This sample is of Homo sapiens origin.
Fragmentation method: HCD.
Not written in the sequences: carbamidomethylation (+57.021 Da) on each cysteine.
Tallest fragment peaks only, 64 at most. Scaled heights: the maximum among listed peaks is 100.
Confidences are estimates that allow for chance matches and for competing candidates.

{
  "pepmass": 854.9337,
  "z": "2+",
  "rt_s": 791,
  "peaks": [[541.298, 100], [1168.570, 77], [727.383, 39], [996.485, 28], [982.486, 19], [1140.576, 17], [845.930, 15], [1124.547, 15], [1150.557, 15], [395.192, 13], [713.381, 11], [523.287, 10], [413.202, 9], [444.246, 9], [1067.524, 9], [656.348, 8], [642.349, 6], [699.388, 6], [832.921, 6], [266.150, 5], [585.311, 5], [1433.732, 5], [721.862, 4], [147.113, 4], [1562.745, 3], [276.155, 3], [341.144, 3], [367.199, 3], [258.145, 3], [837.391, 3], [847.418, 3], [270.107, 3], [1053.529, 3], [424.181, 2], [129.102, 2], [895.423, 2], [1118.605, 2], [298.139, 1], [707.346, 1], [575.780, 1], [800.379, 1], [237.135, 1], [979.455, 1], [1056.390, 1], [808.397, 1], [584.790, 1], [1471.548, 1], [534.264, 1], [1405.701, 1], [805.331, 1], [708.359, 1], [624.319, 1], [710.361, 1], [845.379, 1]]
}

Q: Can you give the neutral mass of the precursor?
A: 1707.853 Da, found by subtracting 1.00728 from the m/z and multiplying the difference by 2.

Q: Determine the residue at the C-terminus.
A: K, that is, lysine.

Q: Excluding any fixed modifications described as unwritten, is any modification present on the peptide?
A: None.

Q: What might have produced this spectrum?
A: RQSNVAAPGDATPPAEK (0.99)

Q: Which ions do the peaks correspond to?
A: 129.102 y1-H2O, 147.113 y1, 258.145 y2-H2O, 266.150 internal-PPA, 270.107 internal-PGD, 276.155 y2, 298.139 internal-PAE, 341.144 internal-APGD, 367.199 internal-ATPP, 395.192 internal-PPAE, 444.246 y4, 523.287 y5-H2O, 534.264 b11++, 541.298 y5, 575.780 b12-H2O++, 584.790 b12++, 585.311 b5, 642.349 y6, 656.348 b6, 699.388 a7, 708.359 b15-H2O++, 710.361 b7-NH3, 713.381 y7, 727.383 b7, 845.930 parent-H2O++, 979.455 b10-NH3, 982.486 y10, 996.485 b10, 1053.529 y11, 1067.524 b11, 1140.576 a12, 1150.557 b12-H2O, 1168.570 b12, 1562.745 b16

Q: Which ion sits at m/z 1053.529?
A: m/z 1053.529, ion y11, the last 11 residues (APGDATPPAEK), charge 1+.

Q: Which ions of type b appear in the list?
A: b5, b6, b7, b10, b11, b12 and b16.

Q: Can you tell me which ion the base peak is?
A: Peak m/z 541.298 -> y5: the last 5 residues (PPAEK), charge 1+.